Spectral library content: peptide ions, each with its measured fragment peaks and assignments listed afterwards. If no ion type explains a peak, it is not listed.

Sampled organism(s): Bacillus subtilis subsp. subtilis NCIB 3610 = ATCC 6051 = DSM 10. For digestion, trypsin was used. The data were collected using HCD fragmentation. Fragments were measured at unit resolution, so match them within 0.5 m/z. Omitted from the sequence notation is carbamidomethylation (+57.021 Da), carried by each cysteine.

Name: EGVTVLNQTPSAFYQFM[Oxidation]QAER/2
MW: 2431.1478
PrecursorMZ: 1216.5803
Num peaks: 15
286.1 53 b3
369.2 79 b4-H2O
375.2 34 y3
387.2 56 b4
458.3 32 a5
468.3 100 b5-H2O
469.1 40 b5-H2O M+1
486.2 44 b5
503.2 26 y4
650.3 29 y5
695.4 25 b7-H2O
823.4 27 b8-H2O
924.4 33 b9-H2O
925.3 47 y7
926.4 35 y7 M+1
Conf.: secure, 99%

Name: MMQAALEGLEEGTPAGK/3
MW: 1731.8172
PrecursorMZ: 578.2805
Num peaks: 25
204.1 22 y2
235.1 12 a2
263.1 8 b2
275.2 14 y3
372.2 100 y4
373.3 34 y4 M+1
391.1 14 b3
473.2 10 y5
512.2 18 y6-H2O
530.2 53 y6
531.2 17 y6 M+1
533.1 25 b5
534.1 10 b5 M+1
628.3 31 b6-H2O
629.4 10 b6-H2O M+1
641.3 19 y7-H2O
642.3 8 y7-H2O M+1
646.1 14 b6
659.2 47 y7
660.3 23 y7 M+1
788.3 43 y8
789.2 24 y8 M+1
815.3 8 b8-NH3
832.2 14 b8
958.4 8 y10
Conf.: secure, 99%